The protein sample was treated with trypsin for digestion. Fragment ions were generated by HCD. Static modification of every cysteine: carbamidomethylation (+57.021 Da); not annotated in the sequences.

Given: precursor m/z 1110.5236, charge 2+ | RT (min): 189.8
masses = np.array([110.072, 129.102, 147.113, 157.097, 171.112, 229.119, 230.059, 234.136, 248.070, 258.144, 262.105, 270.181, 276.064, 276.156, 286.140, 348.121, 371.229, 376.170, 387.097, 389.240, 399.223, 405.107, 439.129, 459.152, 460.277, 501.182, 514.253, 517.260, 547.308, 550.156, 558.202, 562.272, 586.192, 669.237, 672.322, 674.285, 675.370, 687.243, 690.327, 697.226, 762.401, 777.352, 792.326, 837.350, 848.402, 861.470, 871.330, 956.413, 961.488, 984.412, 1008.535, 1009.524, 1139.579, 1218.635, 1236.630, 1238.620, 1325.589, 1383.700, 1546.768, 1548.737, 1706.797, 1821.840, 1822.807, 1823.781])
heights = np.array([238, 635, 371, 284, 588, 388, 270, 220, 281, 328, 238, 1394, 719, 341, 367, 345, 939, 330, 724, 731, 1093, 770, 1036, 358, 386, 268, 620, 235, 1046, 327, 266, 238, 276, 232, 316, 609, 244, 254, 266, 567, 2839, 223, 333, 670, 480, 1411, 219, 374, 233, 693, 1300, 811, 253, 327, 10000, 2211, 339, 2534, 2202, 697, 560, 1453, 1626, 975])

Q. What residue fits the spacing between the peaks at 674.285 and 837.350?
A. The spacing of 163.065 matches tyrosine (Y), whose residue mass is 163.063.

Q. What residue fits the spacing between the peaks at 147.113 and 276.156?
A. A residue mass of 129.043, that of glutamate (E), matches the observed gap of 129.043.

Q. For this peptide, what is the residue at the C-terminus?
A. K (lysine).

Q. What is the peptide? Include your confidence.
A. LGVEN(+0.98)CYFPMFVSQSALEK, 0.99

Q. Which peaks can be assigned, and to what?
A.
- y11, 1236.63
- y7, 762.40
- y12, 1383.70
- y13, 1546.77
- y15, 1821.84
- y8, 861.47
- b3, 270.18
- y9, 1008.54
- b4, 399.22
- y5, 547.31
- internal N(+0.98)CY, 439.13
- y3-H2O, 371.23
- internal EN(+0.98)C, 405.11
- y3, 389.24
- internal EN(+0.98)C-H2O, 387.10
- internal N(+0.98)C, 276.06
- b8, 984.41
- b7, 837.35
- y1-H2O, 129.10
- b5, 514.25
- b6, 674.29
- b2, 171.11
- y14, 1706.80
- internal VE, 229.12
- y4, 460.28
- y1, 147.11
- internal GVE, 286.14
- y2, 276.16
- internal FPM, 376.17
- y2-H2O, 258.14
- y11-H2O, 1218.64
- internal GV, 157.10
- internal N(+0.98)C-CO, 248.07
- internal PMFVSQ, 690.33
- y10, 1139.58
- y6, 675.37
- internal PMFVS, 562.27

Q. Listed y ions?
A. y1, y2, y3, y4, y5, y6, y7, y8, y9, y10, y11, y12, y13, y14 and y15.

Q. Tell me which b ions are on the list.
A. b2, b3, b4, b5, b6, b7 and b8.

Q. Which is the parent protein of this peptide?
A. Bifunctional glutamate/proline--tRNA ligase (EPRS1, P07814), residues 1071 to 1089.

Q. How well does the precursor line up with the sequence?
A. Calc. m/z 1110.5212, error +2.1 ppm.